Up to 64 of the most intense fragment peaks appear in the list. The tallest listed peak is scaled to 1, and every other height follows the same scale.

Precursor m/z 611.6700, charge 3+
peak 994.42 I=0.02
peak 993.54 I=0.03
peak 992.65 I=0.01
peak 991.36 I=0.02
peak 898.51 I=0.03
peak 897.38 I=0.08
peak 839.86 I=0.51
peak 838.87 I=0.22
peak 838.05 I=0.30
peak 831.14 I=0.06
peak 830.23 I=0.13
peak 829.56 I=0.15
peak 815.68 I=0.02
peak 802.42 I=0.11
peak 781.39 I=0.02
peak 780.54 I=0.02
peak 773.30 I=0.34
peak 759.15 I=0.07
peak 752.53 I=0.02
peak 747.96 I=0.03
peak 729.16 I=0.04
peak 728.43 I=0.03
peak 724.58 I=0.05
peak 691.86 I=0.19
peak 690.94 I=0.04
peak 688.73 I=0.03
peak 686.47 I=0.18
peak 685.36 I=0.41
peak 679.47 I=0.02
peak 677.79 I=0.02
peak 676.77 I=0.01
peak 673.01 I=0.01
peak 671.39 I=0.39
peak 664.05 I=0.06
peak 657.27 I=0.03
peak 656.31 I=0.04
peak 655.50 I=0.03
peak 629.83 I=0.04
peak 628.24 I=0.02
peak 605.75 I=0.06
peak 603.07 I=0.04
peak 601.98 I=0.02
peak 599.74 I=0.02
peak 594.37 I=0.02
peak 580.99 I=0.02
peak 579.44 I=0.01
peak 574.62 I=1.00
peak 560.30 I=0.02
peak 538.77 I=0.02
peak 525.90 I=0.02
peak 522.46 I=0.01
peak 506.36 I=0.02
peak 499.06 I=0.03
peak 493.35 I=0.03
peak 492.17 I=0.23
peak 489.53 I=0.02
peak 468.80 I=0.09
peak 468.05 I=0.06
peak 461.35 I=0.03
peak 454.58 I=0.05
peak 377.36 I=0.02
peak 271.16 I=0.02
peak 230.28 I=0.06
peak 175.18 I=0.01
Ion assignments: 377.36 -> b1 | 468.80 -> b4++ | 492.17 -> b2 | 493.35 -> b2 isotope | 574.62 -> b6++ | 656.31 -> b7++ | 671.39 -> y9++ | 685.36 -> y5 | 686.47 -> y5 isotope | 691.86 -> b8++ | 773.30 -> b9++ | 829.56 -> b10++ | 897.38 -> y7 | 898.51 -> y7 isotope
Call: [TMT6plex]-FDSK[TMT6plex]PDYAYLR - very strong, 99%
Formula: C80[13C]8H131N17[15N]2O23
Theoretical neutral mass: 1831.9874 Da
Precursor mass error: +0.4 ppm
Share of listed intensity explained: 55%
Bonds covered: 8 of 10
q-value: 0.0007
From protein: non-specific serine/threonine protein kinase (PAPYR_9415, A0ABQ8U8H0)
Neutral mass: 1831.988 Da

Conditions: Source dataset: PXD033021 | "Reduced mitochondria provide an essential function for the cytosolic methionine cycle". The material is from Paratrimastix pyriformis. The sample: material: cells; tmt channels: differential centrifugation subcellular fractions (LOPIT). The digest was prepared with trypsin. The peptide ions were fragmented by CID; the mass spectrometer was Orbitrap Fusion. Low-resolution MS/MS; allow 0.5 m/z on fragment masses.